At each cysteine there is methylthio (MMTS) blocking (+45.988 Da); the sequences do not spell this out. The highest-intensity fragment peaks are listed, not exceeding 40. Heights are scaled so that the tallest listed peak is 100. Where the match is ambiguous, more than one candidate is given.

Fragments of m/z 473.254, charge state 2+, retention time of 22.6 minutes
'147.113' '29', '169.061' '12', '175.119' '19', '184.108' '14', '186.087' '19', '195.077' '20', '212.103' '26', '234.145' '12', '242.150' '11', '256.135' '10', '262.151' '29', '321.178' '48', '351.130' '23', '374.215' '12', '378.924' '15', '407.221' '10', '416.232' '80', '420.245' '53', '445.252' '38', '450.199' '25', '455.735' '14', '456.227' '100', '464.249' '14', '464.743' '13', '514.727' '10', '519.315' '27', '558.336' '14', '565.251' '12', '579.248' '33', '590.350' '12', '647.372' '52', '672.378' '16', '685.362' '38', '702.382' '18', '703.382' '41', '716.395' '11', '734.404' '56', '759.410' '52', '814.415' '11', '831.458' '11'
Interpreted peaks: y1 (147.113) | y2 (234.145) | y3 (321.178) | y4 (420.245) | y5 (519.315) | y6 (590.350) | y7 (647.372) | y8 (734.404) | y9 (831.458) | y9²⁺ (416.232) | b2 (212.103) | y8-H2O (716.395) | b2-NH3 (195.077) | a2 (184.108) | prec-H2O²⁺ (464.249) | prec-NH3²⁺ (464.743)
Sequences that fit:
- NPSGAVVSSK (0.99)
Chemical formula: C39H68N12O15 | Monoisotopic mass: 944.4927 Da | Explained intensity: 45% | Backbone bonds with an ion: 9 of 9 | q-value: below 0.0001 | Protein: N-acetyltransferase ESCO2 (Esco2, Q8CIB9) | Neutral mass: 944.493 Da | Residues the ladder does not order: none

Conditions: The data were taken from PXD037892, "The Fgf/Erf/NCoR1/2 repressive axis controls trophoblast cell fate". Taxon: Mus musculus. The protease used was trypsin. Tandem mass spectra were obtained by HCD.